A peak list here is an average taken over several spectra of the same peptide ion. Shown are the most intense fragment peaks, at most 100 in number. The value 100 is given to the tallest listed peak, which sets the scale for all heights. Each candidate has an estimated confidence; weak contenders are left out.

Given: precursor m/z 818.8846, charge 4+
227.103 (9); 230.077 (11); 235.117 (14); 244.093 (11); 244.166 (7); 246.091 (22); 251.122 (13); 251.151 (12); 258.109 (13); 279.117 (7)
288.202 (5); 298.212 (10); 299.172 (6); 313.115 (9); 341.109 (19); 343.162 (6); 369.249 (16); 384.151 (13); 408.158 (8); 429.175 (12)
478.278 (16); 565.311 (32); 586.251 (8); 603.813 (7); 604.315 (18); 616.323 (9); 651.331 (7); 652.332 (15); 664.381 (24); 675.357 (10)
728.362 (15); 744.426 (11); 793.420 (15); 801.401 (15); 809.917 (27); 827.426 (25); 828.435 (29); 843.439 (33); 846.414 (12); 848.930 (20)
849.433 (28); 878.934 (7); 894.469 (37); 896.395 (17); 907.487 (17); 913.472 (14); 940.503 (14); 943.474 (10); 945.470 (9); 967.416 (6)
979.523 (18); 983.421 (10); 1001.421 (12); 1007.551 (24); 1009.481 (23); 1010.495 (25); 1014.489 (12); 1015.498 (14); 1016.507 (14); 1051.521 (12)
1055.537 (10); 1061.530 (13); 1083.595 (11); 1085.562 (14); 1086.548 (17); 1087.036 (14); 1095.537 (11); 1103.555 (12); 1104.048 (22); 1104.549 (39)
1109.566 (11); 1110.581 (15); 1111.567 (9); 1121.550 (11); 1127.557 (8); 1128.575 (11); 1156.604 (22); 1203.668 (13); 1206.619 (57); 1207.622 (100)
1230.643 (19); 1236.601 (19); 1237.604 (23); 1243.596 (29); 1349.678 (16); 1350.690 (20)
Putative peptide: GDGEQVAGGETVAN(+0.98)WDPHTM(+15.99)PVITEVSGFVR
Confidence: high
Chemical formula: C141H214N38O50S
Matched intensity: 23%
Bonds covered: 14 of 30
Residues the ladder does not order: G1-G3, E4-V6, A7-T11, N14-D16, P17-T19, P21-V22, G28-R31
Ions assigned: y4 = 478.278, y5 = 565.311, y6 = 664.381, y7 = 793.420, y8 = 894.469, y9 = 1007.551, y11 = 1203.668, y12 = 1350.690, y15 2+ = 843.439, y18 2+ = 1051.521, y19 2+ = 1087.036, b3 = 230.077, b6 = 586.251, b11 = 1001.421, y20-H2O 2+ = 1127.557, b4-H2O = 341.109, b11-H2O = 983.421, internal GGE = 244.093, internal QVA = 299.172

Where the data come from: Sample source (organism): Escherichia coli. Fragment ions were generated by HCD.